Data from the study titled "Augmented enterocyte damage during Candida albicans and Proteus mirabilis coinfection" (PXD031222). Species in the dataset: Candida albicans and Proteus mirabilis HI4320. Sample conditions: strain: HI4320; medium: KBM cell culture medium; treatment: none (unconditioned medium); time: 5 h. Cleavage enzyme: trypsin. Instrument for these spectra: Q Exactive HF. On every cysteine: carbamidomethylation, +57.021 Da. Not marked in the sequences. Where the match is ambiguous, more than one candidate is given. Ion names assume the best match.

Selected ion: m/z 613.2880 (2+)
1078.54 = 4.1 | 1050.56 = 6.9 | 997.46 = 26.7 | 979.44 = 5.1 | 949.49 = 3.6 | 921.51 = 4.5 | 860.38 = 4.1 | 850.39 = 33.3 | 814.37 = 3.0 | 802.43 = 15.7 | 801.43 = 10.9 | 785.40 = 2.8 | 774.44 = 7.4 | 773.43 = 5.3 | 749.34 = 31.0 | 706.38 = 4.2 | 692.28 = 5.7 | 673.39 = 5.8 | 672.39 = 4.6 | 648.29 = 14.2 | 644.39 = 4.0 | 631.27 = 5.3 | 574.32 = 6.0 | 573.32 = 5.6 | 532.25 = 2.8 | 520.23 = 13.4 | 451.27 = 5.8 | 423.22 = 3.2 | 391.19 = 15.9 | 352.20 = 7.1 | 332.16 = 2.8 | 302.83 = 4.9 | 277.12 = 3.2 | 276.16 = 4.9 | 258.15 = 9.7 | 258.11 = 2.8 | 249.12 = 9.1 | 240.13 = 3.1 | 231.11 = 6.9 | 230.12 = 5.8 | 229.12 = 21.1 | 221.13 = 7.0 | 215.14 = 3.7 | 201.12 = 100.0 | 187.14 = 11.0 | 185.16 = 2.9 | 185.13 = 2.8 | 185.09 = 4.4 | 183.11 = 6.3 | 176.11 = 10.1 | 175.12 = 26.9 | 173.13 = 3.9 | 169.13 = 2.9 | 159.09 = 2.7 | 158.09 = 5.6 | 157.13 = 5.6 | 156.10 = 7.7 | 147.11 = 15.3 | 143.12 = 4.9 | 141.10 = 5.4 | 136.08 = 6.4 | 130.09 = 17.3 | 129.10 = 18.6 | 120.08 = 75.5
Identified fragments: y_1 (175.12), y_3 (391.19), y_4 (520.23), y_5 (648.29), y_6 (749.34), y_7 (850.39), y_8 (997.46), b_2 (229.12), y_1-NH3 (158.09), y_5-NH3 (631.27), y_8-H2O (979.44), a_2 (201.12), internal FT-CO (221.13), internal TQ (230.12), internal FT-H2O (231.11), internal FT (249.12), imm F (120.08)
ID: DIFTTQESER (confidence 0.99)
PTMs: none; Precursor mass error: -0.7 ppm; Matched intensity: 58%; Bond coverage: 7 of 9; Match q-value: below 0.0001; Protein match: dTDP-4-amino-4,6-dideoxygalactose transaminase (rffA, B4F1W4); Precursor neutral mass: 1224.561 Da
Probably co-isolated: RVVSMVEFEK, 2+, precursor 612.33. Ions: y_1 (147.11), y_2 (276.16), y_3 (423.22), b_5 (573.32), b_6 (672.39), b_7 (801.43)